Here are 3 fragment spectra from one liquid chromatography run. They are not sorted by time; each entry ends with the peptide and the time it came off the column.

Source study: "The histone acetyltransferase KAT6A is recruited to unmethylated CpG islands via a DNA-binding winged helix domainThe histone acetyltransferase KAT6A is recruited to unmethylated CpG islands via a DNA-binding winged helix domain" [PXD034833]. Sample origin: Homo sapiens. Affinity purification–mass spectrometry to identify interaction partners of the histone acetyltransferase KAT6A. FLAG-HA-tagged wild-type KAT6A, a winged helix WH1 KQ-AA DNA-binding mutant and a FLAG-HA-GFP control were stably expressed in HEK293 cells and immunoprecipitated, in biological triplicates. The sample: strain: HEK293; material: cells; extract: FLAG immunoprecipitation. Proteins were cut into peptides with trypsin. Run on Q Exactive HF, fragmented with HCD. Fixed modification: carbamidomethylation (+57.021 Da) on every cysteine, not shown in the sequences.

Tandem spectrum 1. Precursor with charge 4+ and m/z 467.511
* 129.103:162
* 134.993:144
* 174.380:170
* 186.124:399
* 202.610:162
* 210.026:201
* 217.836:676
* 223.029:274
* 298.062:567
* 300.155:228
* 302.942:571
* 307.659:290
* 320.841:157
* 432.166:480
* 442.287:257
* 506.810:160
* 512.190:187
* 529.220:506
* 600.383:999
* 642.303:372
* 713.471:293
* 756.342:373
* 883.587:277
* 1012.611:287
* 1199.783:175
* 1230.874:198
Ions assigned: y_5+ 600.383; y_6+ 713.471; y_8+ 883.587; y_8++ 442.287; y_9+ 1012.611; y_9++ 506.810; b_3+ 432.166; b_4+ 529.220; b_5+ 642.303; b_6+ 756.342; b_4-NH3+ 512.190; int. EGL 300.155
Top candidate: CRDPINVEGLLPSKIR (near certain)
RT (min): 61.8

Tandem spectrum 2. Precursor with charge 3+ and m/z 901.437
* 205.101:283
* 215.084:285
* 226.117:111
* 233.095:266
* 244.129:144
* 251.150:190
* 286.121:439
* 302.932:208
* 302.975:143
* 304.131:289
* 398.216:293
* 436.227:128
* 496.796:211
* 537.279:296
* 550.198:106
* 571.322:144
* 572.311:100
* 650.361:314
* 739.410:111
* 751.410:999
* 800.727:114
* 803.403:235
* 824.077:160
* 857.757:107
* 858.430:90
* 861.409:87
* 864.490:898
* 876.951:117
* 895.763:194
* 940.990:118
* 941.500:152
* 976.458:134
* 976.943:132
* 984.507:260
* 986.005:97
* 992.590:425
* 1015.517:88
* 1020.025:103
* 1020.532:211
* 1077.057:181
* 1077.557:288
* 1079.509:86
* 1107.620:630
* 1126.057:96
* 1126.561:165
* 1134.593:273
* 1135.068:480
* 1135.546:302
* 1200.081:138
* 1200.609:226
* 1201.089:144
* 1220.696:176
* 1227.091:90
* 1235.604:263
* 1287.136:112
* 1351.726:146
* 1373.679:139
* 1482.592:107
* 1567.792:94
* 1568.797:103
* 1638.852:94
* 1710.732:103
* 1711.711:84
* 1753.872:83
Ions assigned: y_3+ 436.227; y_4+ 537.279; y_5+ 650.361; y_6+ 751.410; y_7+ 864.490; y_8+ 992.590; y_8++ 496.796; y_9+ 1107.620; y_10+ 1220.696; y_11+ 1351.726; y_13+ 1567.792; y_14+ 1638.852; y_15++ 876.951; y_16++ 940.990; y_17++ 984.507; y_18++ 1020.025; y_19++ 1077.057; y_21++ 1200.081; y_22++ 1235.604; y_22+++ 824.077; y_23+++ 857.757; b_2+ 233.095; b_3+ 304.131; b_5+ 550.198; b_14+ 1482.592; b_16+ 1710.732; b_18++ 976.458; y_20-NH3++ 1126.057; y_22-NH3++ 1227.091; b_2-H2O+ 215.084; b_3-H2O+ 286.121; a_2+ 205.101; p-NH3+++ 895.763; int. DK 244.129; y_18++ 13C 1020.532; y_19++ 13C 1077.557; y_20-NH3++ 13C 1126.561; y_13+ 13C 1568.797
Top candidate: MTAMDNASKNASEMIDKLTLTFNR (near certain)
RT (min): 72.1

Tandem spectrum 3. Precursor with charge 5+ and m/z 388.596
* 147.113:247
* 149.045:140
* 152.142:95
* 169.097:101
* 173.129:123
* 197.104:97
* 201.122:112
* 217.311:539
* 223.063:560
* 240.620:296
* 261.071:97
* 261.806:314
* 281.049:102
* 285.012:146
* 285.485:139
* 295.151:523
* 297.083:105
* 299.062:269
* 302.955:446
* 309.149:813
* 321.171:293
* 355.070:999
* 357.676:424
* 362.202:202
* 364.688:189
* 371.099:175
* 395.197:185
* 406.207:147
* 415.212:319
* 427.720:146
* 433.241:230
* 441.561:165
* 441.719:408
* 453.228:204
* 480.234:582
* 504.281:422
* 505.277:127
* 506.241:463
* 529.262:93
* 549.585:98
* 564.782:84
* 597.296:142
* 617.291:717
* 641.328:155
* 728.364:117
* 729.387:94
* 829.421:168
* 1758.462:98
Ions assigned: y_1+ 147.113; y_4+ 362.202; y_5+ 433.241; y_6+ 504.281; y_7+ 641.328; y_7++ 321.171; y_8+ 728.364; y_8++ 364.688; y_9+ 829.421; y_9++ 415.212; y_11++ 529.262; y_12++ 564.782; y_14+++ 441.561; b_4+ 480.234; b_4++ 240.620; b_5+ 617.291; b_5++ 309.149; b_6++ 357.676; b_7++ 406.207; b_8++ 441.719; b_9++ 506.241; y_2-NH3+ 201.122; b_11-H2O++ 597.296; int. PA 169.097
Top candidate: HRADHPPAEVTSHAASGAK (near certain)
RT (min): 23.5